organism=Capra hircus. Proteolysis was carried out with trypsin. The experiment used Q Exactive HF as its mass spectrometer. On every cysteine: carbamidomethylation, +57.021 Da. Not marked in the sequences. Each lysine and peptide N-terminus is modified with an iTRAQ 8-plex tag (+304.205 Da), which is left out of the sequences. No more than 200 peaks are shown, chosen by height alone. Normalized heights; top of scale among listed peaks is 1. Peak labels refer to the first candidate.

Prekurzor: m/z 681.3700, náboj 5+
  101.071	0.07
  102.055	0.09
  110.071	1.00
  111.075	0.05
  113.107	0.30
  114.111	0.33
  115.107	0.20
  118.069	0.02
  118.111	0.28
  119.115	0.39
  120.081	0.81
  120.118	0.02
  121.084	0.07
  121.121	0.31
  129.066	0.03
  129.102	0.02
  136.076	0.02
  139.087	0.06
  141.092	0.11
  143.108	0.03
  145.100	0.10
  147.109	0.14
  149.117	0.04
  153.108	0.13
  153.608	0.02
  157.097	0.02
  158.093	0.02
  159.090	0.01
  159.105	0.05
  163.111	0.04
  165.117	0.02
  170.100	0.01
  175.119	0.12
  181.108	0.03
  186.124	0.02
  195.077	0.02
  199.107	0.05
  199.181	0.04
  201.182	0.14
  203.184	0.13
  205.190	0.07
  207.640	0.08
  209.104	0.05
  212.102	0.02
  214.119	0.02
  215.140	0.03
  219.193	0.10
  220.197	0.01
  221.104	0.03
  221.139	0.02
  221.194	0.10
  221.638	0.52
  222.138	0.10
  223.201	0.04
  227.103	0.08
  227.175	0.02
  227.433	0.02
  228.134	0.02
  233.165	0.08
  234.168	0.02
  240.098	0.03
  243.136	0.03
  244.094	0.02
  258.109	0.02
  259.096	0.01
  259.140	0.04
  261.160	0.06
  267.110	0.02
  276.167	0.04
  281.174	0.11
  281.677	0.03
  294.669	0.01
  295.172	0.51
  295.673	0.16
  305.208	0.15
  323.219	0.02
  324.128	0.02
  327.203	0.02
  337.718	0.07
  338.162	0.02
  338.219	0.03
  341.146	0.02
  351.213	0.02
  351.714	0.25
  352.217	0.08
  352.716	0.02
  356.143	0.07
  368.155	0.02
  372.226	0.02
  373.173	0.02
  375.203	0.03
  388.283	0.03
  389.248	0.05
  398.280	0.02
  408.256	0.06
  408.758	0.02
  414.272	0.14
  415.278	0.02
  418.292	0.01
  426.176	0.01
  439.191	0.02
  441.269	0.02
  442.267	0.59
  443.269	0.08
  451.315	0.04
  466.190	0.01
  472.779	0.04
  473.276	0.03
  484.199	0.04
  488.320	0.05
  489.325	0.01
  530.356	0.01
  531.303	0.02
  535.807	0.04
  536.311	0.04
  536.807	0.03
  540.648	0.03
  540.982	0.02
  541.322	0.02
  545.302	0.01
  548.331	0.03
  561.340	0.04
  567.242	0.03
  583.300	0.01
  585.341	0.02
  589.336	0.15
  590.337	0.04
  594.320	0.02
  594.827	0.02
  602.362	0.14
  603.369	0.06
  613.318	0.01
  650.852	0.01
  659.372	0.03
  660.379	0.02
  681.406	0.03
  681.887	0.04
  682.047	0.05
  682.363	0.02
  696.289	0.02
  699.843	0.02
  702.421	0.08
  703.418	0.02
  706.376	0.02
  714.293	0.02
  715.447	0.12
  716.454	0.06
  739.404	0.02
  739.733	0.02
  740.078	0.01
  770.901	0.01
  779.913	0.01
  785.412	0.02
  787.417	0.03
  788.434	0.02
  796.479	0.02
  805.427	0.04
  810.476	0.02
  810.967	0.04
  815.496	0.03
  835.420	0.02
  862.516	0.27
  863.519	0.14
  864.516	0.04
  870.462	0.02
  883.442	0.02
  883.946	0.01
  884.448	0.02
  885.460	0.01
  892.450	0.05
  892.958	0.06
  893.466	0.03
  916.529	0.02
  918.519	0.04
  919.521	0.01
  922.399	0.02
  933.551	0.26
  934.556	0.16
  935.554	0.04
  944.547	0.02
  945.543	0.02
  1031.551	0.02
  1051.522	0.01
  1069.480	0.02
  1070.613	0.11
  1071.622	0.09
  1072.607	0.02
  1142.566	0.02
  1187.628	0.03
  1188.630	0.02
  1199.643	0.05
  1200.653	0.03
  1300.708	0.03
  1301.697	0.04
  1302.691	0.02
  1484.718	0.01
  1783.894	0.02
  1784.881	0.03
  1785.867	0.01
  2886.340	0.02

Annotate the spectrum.
175.12  y1
276.17  y2
389.25  y3
488.32  y4
602.36  y5
715.45  y6
862.52  y7
933.55  y8
1070.61  y9
535.81  y9++
1199.64  y10
1300.71  y11
650.85  y11++
1783.89  y15
892.45  y15++
739.40  y16+++
442.27  b1
221.64  b1++
589.34  b2
295.17  b2++
702.42  b3
351.71  b3++
815.50  b4
408.26  b4++
944.55  b5
472.78  b5++
1072.61  b6
1187.63  b7
594.32  b7++
810.48  b8++
540.65  b8+++
158.09  y1-NH3
259.14  y2-NH3
372.23  y3-NH3
186.12  y3-H2O++
585.34  y5-NH3
916.53  y8-NH3
706.38  y12-NH3++
770.90  y13-NH3++
835.42  y14-NH3++
883.44  y15-H2O++
414.27  a1
561.34  a2
181.11  internal HA-CO
199.11  internal PE-CO
199.18  internal LL-CO
209.10  internal HA
214.12  internal NV
215.14  internal LT
227.10  internal PE
227.18  internal LL
228.13  internal IN
233.17  internal FL-CO
240.10  internal EQ-H2O
243.14  internal LE
244.09  internal QD
258.11  internal EQ
261.16  internal FL
267.11  internal EH
327.20  internal INV
356.14  internal PEE
368.16  internal TEH
375.20  internal FIN
439.19  internal TEHA
484.20  internal PEEQ
530.36  internal KP
548.33  internal DK
714.29  internal PEEQTE
101.07  imm(Q)
102.06  imm(E)
110.07  imm(H)
113.11  reporter ion
114.11  reporter ion
115.11  reporter ion
118.11  reporter ion
119.12  reporter ion
120.12  reporter ion
121.12  reporter ion
111.08  imm(H) M+1
222.14  b1++ M+1
234.17  internal FL-CO M+1
295.67  b2++ M+1
352.22  b3++ M+1
352.72  b3++ M+2
408.76  b4++ M+1
415.28  a1 M+1
443.27  b1 M+1
473.28  b5++ M+1
489.33  y4 M+1
536.31  y9++ M+1
540.98  b8+++ M+1
590.34  b2 M+1
594.83  b7++ M+1
603.37  y5 M+1
716.45  y6 M+1
739.73  y16+++ M+1
863.52  y7 M+1
864.52  y7 M+2
883.95  y15-H2O++ M+1
884.45  y15-H2O++ M+2
892.96  y15++ M+1
893.47  y15++ M+2
934.56  y8 M+1
935.55  y8 M+2
945.54  b5 M+1
1071.62  y9 M+1
1188.63  b7 M+1
1200.65  y10 M+1

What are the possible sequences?
HFLLEQDKPEEQTEHAFINVLTR - very strong

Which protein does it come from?
Fatty acid synthase (A0A8C2RSK8), residues 1796 to 1818 (not unique: other genes encoding it, 3).